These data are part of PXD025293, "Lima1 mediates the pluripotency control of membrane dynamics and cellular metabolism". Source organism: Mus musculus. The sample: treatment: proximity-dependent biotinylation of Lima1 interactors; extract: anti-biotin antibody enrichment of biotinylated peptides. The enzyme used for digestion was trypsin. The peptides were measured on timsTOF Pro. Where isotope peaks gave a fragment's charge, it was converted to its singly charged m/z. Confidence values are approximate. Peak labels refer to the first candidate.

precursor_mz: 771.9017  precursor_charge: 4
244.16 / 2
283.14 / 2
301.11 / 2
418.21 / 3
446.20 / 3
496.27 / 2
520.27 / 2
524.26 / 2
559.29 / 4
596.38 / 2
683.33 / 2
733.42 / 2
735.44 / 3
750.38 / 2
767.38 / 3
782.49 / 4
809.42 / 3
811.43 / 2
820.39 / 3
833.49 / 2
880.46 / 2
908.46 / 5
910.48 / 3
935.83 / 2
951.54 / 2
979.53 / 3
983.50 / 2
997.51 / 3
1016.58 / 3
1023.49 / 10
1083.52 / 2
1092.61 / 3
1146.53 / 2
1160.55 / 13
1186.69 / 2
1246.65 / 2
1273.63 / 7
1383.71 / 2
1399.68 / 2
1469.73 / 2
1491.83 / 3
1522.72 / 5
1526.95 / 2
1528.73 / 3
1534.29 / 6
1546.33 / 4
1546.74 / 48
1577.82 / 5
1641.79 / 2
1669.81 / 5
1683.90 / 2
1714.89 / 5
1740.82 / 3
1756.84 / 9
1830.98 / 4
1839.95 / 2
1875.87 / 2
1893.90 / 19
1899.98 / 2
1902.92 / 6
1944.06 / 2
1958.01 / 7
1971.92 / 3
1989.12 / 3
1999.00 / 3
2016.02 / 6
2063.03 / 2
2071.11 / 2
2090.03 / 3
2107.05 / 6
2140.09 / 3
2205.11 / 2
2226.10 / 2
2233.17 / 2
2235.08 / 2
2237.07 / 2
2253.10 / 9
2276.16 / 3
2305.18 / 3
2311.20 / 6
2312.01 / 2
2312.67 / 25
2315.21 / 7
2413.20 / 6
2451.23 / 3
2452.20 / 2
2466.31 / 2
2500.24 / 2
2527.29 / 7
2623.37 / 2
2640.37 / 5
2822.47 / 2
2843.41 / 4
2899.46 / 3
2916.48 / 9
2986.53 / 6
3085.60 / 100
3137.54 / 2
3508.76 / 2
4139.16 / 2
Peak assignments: y(2) 244.16, y(6) 733.42, y(11) 1246.65, y(12) 1383.71, y(15) 1669.81, y(16) 1756.84, y(17) 1893.90, y(20) 2205.11, y(21) 2276.16, y(22) 2413.20, y(26) 2916.48, b(3) 283.14, b(4) 446.20, b(5) 559.29, b(7) 809.42, b(8) 880.46, b(9) 979.53, b(10) 1092.61, b(20) 2090.03, b(21) 2253.10, b(23) 2451.23, b(27) 2+ 1469.73, y(17)-H2O 1875.87, y(26)-NH3 2899.46, b(21)-H2O 2235.08, a(4) 418.21, a(9) 951.54
Peptide call: PANYILHAVLVHSGDNHGGHYVVYLNPK
Confidence in the match: 99%
Next best: n/a
Precursor mass error: +1.5 ppm
Intensity explained: 21%
Backbone bonds with an ion: 20 of 27
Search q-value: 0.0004
Taxon: Mus musculus
Measured neutral mass: 3083.578 Da
Specificity: one end was not made by the enzyme
Residues whose order the peaks leave open: P1-A2, G14-N16, G18-H20, Y24-N26